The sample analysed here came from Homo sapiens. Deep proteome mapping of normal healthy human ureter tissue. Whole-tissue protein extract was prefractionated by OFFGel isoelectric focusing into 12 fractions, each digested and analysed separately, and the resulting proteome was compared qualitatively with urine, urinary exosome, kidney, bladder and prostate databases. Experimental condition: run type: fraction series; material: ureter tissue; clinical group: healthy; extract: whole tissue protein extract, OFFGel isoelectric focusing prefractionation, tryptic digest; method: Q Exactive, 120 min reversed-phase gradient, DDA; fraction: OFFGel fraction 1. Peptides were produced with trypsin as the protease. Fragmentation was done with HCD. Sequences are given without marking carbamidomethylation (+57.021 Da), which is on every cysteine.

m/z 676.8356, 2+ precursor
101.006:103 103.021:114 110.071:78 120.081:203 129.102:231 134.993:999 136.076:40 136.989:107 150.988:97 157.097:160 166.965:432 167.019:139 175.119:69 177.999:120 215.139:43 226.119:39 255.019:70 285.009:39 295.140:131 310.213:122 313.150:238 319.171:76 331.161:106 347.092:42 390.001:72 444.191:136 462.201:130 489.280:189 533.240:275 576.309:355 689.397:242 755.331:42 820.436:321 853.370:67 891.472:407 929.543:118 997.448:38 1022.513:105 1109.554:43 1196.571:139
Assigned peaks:
175.119,y1 +R
319.171,y3 +SG
489.280,y5 +GL
576.309,y6 +S
689.397,y7 +I
820.436,y8 +M
891.472,y9 +A
1022.513,y10 +M
1109.554,y11 +S
1196.571,y12 +S
157.097,b1 +[+43.0058]-L
331.161,b3 +SS
462.201,b4 +M
533.240,b5 +A
226.119,b2-18
313.150,b3-18
444.191,b4-18
129.102,a1
First choice: [+43.0058]-LSSMAMISGLSGR
Confidence in the match: very high
Also possible: -
Mods: carbamylation on the N-terminus
Elemental formula: C54H97N17O19S2
Explained intensity: 50%
Bond coverage: 10 of 12
Protein: Myosin light chain kinase, smooth muscle (MYLK, Q15746)
Protein positions: 1758-1770
Taxon: Homo sapiens
Neutral mass: 1351.657 Da
Residues the ladder does not order: G9-L10, S11-G12